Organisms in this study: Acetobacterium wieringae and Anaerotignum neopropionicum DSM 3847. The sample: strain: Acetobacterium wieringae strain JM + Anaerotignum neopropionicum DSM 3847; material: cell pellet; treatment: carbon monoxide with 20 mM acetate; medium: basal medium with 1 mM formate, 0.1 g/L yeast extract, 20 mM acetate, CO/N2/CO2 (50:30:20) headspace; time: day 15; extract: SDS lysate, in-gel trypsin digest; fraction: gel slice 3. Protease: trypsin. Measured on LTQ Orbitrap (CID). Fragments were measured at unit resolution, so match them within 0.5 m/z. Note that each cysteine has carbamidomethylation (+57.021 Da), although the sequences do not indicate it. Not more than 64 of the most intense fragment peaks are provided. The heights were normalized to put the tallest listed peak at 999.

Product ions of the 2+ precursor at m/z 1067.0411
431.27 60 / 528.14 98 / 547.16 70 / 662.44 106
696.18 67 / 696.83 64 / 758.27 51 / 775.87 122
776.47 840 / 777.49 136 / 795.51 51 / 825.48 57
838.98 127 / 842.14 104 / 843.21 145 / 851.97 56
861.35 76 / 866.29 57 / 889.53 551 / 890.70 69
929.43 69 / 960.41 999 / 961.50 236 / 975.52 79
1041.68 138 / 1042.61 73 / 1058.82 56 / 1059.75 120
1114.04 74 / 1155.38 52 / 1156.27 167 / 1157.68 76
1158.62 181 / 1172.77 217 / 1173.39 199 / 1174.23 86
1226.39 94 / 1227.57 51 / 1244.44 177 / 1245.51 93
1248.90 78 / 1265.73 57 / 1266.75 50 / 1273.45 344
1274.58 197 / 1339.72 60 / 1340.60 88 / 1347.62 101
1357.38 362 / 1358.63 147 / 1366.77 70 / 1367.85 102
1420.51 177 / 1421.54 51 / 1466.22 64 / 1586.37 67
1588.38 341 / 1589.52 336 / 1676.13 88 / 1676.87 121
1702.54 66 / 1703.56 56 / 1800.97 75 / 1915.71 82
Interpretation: LMADNPAFDVVAINDLTDAK
ID confidence: 90%
PTMs: none | Formula: C93H149N23O32S | Theoretical neutral mass: 2132.0460 Da | Mass error: +10.2 ppm | Bond coverage: 13 of 19 | Protein: Glyceraldehyde-3-phosphate dehydrogenase (gap, A0A5D0WNV3) | Residues: 20-39 | Organism: Acetobacterium wieringae | Order not fixed by the main ion series: L1-D4, P6-A7, L16-T17, A19-K20
Marked peaks:
b4	431.27
b5-NH3	528.14
y5	547.16
y6	662.44
b7-NH3	696.18
y7-H2O	758.27
y7	776.47
y7 M+1	777.49
b8-H2O	842.14
b8-NH3	843.21
y16²⁺	851.97
y8	889.53
y8 M+1	890.70
y9	960.41
y9 M+1	961.50
b9	975.52
y10	1059.75
b11-H2O	1155.38
b11-NH3	1156.27
y11	1158.62
b11	1173.39
b11 M+1	1174.23
b12-H2O	1226.39
b12	1244.44
b12 M+1	1245.51
y12	1273.45
y12 M+1	1274.58
b13-H2O	1339.72
b13-NH3	1340.60
b13	1357.38
y13	1420.51
y13 M+1	1421.54
y15	1588.38
y15 M+1	1589.52
b17	1800.97
b18	1915.71